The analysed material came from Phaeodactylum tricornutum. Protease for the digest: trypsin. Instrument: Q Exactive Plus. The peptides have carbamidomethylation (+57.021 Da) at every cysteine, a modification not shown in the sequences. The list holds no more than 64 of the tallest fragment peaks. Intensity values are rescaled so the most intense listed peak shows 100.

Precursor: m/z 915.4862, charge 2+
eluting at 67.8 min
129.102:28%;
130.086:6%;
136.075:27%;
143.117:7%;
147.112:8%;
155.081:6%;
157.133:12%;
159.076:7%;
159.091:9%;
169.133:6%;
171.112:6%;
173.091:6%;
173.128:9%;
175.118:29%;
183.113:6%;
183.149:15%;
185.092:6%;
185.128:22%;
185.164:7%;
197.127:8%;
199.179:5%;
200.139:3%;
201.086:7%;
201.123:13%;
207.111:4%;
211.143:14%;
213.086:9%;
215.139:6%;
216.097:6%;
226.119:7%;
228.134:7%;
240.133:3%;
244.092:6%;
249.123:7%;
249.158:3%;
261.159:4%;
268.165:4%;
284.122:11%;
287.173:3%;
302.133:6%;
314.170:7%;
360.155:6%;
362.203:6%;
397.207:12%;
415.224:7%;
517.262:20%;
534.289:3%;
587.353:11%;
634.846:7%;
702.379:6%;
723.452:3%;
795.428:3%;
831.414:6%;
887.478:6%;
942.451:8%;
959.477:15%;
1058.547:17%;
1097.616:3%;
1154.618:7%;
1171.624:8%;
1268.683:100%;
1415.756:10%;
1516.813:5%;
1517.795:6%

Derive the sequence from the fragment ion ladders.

The precursor has m/z 915.4862 and charge 2+, which gives a neutral mass of 1828.958 Da.

y ions in order from the C-terminus, measured from water plus a proton (19.018):
y1 175.118: +156.100 = R
y? 587.353: +412.235 = residues left unassigned
y? 702.379: +115.026 = D
y? 831.414: +129.035 = E
y? 959.477: +128.063 = Q
y? 1058.547: +99.070 = V
y? 1171.624: +113.077 = L/I
y? 1268.683: +97.059 = P
y? 1415.756: +147.073 = F
y? 1516.813: +101.057 = T
Spacing between the final y ion and MH+: 313.15 = residues left unassigned

Stepping through the b ions from the N-terminus, beginning from a proton (1.007):
b2 185.128: +184.121 = possibly A + L/I (order not shown)
b3 314.170: +129.042 = E
b4 415.224: +101.054 = T

That gives [184.121 Da]ETFPLVQED[412.235 Da]R; these steps do not settle the rest. L = Leu or Ile.

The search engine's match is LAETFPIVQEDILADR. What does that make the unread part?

LA weighs 184.121, for the gap of 184.121.
ILAD weighs 412.232, for the gap of 412.235.
The whole peptide comes to 1828.957 Da, against 1828.958 measured.

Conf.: 0.99
Marked peaks: 157.133 (a2) | 173.091 (internal-AE-CO) | 175.118 (y1) | 183.149 (internal-PI-CO) | 185.128 (b2) | 200.139 (internal-VQ-CO) | 201.086 (internal-AE) | 211.143 (internal-PI) | 228.134 (internal-VQ) | 249.123 (internal-TF) | 284.122 (internal-AET-H2O) | 302.133 (internal-AET) | 314.170 (b3) | 397.207 (b4-H2O) | 415.224 (b4) | 587.353 (y5) | 634.846 (y11 2+) | 702.379 (y6) | 831.414 (y7) | 942.451 (y8-NH3) | 959.477 (y8) | 1058.547 (y9) | 1154.618 (y10-NH3) | 1171.624 (y10) | 1268.683 (y11) | 1415.756 (y12) | 1516.813 (y13)